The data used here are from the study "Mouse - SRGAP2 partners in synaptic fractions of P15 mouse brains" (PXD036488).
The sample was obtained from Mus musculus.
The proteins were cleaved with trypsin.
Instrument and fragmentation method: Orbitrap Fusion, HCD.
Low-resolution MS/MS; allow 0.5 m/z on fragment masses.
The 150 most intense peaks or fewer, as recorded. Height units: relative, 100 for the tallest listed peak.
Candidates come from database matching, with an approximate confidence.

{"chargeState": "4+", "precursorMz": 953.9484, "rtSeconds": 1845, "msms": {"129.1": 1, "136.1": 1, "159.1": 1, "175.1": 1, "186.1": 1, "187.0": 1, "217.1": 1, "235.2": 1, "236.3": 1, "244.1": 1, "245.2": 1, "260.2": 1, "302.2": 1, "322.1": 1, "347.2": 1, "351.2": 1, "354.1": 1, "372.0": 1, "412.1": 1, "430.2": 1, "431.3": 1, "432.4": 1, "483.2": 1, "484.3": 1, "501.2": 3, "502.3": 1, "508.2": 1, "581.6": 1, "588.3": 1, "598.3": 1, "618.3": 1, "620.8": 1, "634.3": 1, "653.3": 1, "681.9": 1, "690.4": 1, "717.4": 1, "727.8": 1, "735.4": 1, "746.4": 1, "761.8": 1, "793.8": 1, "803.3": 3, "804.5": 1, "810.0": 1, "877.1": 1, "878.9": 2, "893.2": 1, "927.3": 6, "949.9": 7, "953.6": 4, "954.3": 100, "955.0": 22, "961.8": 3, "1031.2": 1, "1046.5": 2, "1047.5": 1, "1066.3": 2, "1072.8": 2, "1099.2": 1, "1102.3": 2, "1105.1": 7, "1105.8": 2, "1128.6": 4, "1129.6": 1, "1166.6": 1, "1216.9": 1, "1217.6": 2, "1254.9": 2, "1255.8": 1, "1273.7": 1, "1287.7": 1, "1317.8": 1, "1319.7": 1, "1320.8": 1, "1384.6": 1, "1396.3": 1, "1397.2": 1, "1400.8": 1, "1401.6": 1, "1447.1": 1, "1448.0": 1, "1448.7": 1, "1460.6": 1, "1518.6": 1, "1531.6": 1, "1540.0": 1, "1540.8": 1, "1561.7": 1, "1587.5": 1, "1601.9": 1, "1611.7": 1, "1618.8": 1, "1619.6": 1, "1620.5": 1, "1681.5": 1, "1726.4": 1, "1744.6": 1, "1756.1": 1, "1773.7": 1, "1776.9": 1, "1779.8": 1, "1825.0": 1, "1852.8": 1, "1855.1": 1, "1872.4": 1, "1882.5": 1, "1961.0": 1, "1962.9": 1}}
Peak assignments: 159.1 (imm. W); 175.1 (y1); 244.1 (y2-H2O); 302.2 (b3); 412.1 (b4-H2O); 430.2 (b4); 431.3 (b4+i); 432.4 (y4); 483.2 (b5-H2O); 484.3 (b5-H2O+i); 501.2 (b5); 502.3 (b5+i); 598.3 (b6); 618.3 (y6); 634.3 (b12^2); 653.3 (y13^2); 717.4 (b7-H2O); 735.4 (b7); 746.4 (y8); 793.8 (b23^3); 803.3 (y9); 804.5 (y9+i); 810.0 (y16^2); 877.1 (b17^2); 927.3 (y18^2); 961.8 (b27^3); 1031.2 (y20^2); 1046.5 (y11); 1047.5 (y11+i); 1072.8 (y31^3); 1102.3 (y22^2); 1105.1 (y32^3); 1128.6 (y33^3); 1166.6 (y23^2); 1216.9 (y24^2); 1254.9 (b24^2); 1273.7 (y25^2); 1287.7 (y13-H2O); 1396.3 (y28^2); 1447.1 (y29^2); 1531.6 (y15); 1618.8 (y16); 1619.6 (y16+i); 1852.8 (y18); 1961.0 (b19)
Best hit: DEGKAPHWTSASLTEAAAHPHSPEMKDQGGAGEGLSR
Confidence in the match: 0.99
Lower-ranked matches: -
Chemical formula: C160H246N50O57S
Calculated mass: 3811.7609 Da
Mass error: +1.0 ppm
Intensity explained: 25%
Backbone bonds with an ion: 24 of 36
Protein's organism: Mus musculus
Neutral mass: 3811.764 Da
Order not fixed by the main ion series: D1-G3, S10-S12, A18-H19, P20-H21, M25-K26, G30-A31, G32-E33, G34-S36